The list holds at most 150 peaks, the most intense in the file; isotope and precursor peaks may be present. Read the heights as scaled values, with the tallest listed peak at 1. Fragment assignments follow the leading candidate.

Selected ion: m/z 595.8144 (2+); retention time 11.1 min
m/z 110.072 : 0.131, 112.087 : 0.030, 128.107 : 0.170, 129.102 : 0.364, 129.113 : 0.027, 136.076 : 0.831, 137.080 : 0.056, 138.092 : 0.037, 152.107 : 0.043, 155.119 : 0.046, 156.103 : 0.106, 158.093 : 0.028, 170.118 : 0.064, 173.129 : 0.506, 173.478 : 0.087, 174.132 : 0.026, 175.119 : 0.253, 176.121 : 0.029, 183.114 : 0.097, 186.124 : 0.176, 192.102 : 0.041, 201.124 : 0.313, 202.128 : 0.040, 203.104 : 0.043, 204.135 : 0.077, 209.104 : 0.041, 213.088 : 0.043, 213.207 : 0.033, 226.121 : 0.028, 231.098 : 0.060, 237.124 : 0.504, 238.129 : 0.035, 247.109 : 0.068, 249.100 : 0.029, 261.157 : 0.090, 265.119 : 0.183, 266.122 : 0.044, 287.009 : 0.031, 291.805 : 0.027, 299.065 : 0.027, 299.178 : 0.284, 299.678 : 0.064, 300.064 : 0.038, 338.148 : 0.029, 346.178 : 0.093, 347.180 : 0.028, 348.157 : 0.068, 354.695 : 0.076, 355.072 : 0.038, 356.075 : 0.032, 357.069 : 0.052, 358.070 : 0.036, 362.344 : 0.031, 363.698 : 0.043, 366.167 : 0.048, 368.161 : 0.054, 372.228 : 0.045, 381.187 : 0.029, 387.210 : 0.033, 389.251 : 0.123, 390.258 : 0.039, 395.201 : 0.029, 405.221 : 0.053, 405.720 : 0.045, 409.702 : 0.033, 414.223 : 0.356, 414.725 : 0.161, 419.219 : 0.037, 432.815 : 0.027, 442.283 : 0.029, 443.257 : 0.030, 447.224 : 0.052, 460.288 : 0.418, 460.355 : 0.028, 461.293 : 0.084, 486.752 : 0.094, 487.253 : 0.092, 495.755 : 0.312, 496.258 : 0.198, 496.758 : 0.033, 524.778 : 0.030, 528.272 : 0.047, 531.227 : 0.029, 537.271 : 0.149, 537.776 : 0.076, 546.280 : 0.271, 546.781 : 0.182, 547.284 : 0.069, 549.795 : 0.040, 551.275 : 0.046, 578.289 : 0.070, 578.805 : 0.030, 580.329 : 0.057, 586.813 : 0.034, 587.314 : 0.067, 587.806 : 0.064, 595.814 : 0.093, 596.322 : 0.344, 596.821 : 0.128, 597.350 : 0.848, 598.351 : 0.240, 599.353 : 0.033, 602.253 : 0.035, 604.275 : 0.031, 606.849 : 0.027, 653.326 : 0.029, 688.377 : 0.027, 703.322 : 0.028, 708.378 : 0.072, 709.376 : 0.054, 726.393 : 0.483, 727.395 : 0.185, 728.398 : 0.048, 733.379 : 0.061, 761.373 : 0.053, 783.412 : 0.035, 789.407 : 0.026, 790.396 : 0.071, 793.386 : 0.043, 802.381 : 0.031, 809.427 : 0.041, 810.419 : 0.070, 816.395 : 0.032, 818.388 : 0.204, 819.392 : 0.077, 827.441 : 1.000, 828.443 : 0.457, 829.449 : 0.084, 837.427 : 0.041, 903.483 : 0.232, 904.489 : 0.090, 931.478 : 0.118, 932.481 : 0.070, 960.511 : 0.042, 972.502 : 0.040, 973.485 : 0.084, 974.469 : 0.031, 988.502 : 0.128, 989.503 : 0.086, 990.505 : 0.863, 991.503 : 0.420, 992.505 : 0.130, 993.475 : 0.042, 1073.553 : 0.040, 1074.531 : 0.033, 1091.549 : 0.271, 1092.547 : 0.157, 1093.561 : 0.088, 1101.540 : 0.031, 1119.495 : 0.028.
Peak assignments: y6+ (827.44), y7+ (990.51), Imm-Y (136.08), a2+ (173.13), TY-CO internal (237.12), y5+ (726.39), y6+ M+1 (828.44), y7+ M+1 (991.50), y3+ (460.29), y6++ (414.22), b2+ (201.12), y7++ (495.76), y4++ (299.18), y8++ (546.28), y8+ (1091.55), y1+ (175.12), y7++ M+1 (496.26), y5+ M+1 (727.40), TY internal (265.12), y8++ M+1 (546.78), y6++ M+1 (414.73), y8+ M+1 (1092.55), y8-H2O++ (537.27), Imm-H (110.07), y7+ M+2 (992.51), y2+ (389.25), b2-H2O+ (183.11), y7-H2O++ (486.75), precursor++ (595.81), b3-H2O+ (346.18), y7-H2O++ M+1 (487.25), y7-NH3+ (973.49), y6+ M+2 (829.45), y3+ M+1 (461.29), y5-H2O++ (354.70), y8-H2O++ M+1 (537.78), y5-H2O+ (708.38), y6-NH3+ (810.42), y8++ M+2 (547.28), TYT-H2O internal (348.16), TY-H2O internal (247.11), y4++ M+1 (299.68), TE internal (231.10), y4-NH3+ (580.33), Imm-Y M+1 (137.08), y5-H2O+ M+1 (709.38), y6-H2O++ (405.22), b4-H2O+ (447.22), TYT internal (366.17), y5+ M+2 (728.40), y6-H2O++ M+1 (405.72), y2-NH3+ (372.23), TY internal M+1 (266.12), y5++ (363.70), TE-CO internal (203.10), TE-H2O internal (213.09), HA internal (209.10), y6-H2O+ (809.43), b2+ M+1 (202.13), y7-H2O+ (972.50), y8-H2O+ (1073.55), y2+ M+1 (390.26), TY-CO internal M+1 (238.13), precursor-H2O++ (586.81), y7++ M+2 (496.76), y8-NH3+ (1074.53), b7+ (802.38), y3-NH3+ (443.26), Imm-R-NH3 (112.09), y1+ M+1 (176.12), EHA internal (338.15), y1-NH3+ (158.09), b3-H2O+ M+1 (347.18), Imm-R (129.11), a2+ M+1 (174.13)
Proposed sequence: VTYTEHAK(+86.04)R (90%)
Formula: C52H83N15O17 | Theoretical neutral mass: 1189.6091 Da | Precursor error: +4.3 ppm | Bonds covered: 8 of 8 | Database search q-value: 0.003 | Observed mass: 1189.614 Da | Peptide ends: one end was not made by the enzyme

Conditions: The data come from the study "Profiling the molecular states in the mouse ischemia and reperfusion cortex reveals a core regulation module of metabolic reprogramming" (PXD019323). The sample under study is from Mus musculus. The peptides come from proteins digested with trypsin. For these measurements the instrument was Q Exactive Plus and fragmentation was done by HCD.